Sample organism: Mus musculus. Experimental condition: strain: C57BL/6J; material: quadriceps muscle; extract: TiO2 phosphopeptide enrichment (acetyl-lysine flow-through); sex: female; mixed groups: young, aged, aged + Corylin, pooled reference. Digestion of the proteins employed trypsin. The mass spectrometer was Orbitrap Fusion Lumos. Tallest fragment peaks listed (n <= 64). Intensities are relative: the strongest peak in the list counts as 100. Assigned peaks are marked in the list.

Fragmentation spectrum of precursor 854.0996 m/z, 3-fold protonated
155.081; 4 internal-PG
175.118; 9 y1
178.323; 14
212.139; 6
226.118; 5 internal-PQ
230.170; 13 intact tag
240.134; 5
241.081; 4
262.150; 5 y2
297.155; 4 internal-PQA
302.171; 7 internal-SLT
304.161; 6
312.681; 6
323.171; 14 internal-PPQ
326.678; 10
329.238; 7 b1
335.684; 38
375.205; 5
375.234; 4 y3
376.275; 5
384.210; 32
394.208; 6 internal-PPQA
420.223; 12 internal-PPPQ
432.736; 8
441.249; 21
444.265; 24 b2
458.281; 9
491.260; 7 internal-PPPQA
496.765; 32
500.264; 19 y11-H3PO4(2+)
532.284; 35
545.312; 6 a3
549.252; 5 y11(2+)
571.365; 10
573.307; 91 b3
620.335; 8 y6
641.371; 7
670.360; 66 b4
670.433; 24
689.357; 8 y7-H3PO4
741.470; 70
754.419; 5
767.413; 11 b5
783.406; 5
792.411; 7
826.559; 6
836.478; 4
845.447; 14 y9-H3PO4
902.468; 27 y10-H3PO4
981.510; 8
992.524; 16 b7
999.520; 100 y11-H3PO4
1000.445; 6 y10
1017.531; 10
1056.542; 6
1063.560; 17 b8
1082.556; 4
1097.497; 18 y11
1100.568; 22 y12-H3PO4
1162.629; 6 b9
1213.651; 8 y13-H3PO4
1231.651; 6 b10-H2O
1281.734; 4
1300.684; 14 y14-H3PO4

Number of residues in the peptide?
Length: 23 residues.

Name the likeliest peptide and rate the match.
[+229.1629]-VDEPPPQAVSLTPGGVS[+79.9663]SSALSR (95%)

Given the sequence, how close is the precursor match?
Theoretical m/z = 854.1001, thus error = -0.6 ppm.

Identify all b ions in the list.
b1, b2, b3, b4, b5, b7, b8 and b9.

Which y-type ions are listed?
y1, y2, y3, y6, y10 and y11.

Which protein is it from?
Endothelial cell-selective adhesion molecule (Esam, Q925F2), residues 354 to 376.